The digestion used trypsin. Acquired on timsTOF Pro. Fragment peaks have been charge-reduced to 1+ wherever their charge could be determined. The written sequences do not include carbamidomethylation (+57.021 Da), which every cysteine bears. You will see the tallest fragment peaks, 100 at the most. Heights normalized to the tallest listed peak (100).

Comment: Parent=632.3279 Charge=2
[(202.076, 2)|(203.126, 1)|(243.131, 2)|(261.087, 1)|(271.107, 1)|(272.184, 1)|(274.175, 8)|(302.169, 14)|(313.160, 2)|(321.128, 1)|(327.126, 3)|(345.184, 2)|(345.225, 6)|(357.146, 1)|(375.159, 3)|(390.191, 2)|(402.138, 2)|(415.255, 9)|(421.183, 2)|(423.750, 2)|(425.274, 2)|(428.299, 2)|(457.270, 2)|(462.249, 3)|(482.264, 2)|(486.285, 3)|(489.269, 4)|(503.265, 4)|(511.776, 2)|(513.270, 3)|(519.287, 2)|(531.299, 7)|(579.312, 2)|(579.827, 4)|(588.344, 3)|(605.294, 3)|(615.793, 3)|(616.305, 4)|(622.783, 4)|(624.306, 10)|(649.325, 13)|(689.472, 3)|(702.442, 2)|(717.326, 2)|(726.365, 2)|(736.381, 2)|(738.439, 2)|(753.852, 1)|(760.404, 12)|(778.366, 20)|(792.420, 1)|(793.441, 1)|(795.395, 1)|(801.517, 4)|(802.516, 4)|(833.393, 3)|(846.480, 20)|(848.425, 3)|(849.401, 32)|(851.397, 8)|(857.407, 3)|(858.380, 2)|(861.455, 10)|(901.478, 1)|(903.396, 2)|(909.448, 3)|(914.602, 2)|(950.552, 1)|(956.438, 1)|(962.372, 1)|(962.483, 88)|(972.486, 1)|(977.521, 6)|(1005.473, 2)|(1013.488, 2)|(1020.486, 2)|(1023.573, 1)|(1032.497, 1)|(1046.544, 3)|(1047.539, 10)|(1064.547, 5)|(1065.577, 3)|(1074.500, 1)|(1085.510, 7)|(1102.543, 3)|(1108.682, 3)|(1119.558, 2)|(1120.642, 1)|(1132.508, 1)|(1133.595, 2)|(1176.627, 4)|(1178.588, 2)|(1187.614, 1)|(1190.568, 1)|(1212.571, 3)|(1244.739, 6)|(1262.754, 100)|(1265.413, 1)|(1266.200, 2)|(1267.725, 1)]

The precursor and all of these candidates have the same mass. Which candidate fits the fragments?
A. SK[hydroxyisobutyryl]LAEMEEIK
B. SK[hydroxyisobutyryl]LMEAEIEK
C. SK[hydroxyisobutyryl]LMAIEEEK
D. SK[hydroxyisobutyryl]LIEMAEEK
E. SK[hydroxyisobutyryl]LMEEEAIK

SK[hydroxyisobutyryl]LAEMEEIK, labeled A. The b and y ion matches total 8 for A, 5 for B, 5 for C, 5 for D and 5 for E.

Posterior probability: 90%
What each peak is: 274.175 is a2; 302.169 is b2; 415.255 is b3; 486.285 is b4; 649.325 is y5; 778.366 is y6; 849.401 is y7; 857.407 is b7-H2O; 858.380 is b7-NH3; 962.483 is y8; 1176.627 is y9